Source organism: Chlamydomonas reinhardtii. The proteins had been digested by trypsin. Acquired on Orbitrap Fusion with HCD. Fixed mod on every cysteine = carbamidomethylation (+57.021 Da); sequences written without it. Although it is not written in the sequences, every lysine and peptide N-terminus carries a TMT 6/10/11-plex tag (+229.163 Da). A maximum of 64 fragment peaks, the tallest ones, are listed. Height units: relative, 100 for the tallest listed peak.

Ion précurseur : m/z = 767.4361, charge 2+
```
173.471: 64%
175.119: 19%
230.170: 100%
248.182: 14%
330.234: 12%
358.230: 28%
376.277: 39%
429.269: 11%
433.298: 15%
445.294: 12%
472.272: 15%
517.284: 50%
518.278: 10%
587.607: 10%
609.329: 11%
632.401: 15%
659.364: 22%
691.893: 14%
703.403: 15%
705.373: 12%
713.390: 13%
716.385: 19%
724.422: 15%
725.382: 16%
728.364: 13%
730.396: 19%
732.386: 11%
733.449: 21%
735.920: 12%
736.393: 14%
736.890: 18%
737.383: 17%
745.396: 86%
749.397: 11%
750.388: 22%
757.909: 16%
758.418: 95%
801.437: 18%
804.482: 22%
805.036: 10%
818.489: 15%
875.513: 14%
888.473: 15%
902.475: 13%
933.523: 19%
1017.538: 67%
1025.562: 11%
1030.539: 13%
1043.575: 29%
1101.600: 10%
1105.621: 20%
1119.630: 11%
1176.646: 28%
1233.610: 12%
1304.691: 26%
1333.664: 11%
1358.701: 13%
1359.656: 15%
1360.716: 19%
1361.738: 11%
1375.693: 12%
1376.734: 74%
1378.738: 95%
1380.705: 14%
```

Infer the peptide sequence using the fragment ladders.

Precursor m/z 767.4361, charge 2+, neutral mass 1532.858 Da.

Here is the y series, read from the C-terminus and starting from water plus a proton (19.018):
y1 376.277: +357.259 = K(+229.16)
y2 433.298: +57.021 = G
y ion 632.401: +199.103 = a gap (could be A + Q, in either order)
y ion 733.449: +101.048 = T
y ion 804.482: +71.033 = A
y ion 875.513: +71.031 = A
y ion 1105.621: +230.108 = a gap (could be E + T, or M + V, in either order)
y ion 1176.646: +71.025 = A
MH+ exceeds the last y ion by 357.22, corresponding to Q with the terminal +229.16

b series (read from the N-terminus; start 1.007, a proton):
b1 358.230: +357.223 = Q with the terminal +229.16
b2 429.269: +71.039 = A
b4 659.364: +230.095 = a gap (could be E + T, or M + V, in either order)
b5 730.396: +71.032 = A
b6 801.437: +71.041 = A
b7 902.475: +101.038 = T
b ion 1030.539: +128.064 = a gap (could be Q, or A + G, in either order)
Gap from the last b ion to MH+ - H2O: 485.32 = a gap (could be K(+229.16) + Q, in either order)

Given the precursor mass, the b ion at 1030.539 and the y ion at 433.298 break bonds that are 71.04 apart: A

Result: QA[230.095]AAT[128.064]AGK, incomplete where a mass is shown.

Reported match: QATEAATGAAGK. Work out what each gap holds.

TE accounts for the 230.095 gap (calc. 230.090).
GA accounts for the 128.064 gap (calc. 128.059).
Total: 1532.856 Da calculated, 1532.858 Da from the precursor.

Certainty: high, 99%
Ion assignments: {"376.277": "y1 +K", "433.298": "y2 +G", "632.401": "y5 +GAA", "733.449": "y6 +T", "804.482": "y7 +A", "875.513": "y8 +A", "1105.621": "y10 +TE", "1176.646": "y11 +A", "358.230": "b1 +Q", "429.269": "b2 +A", "659.364": "b4 +TE", "730.396": "b5 +A", "801.437": "b6 +A", "902.475": "b7 +T", "1030.539": "b9 +GA", "330.234": "a1", "758.418": "parent-H2O++", "230.170": "intact tag"}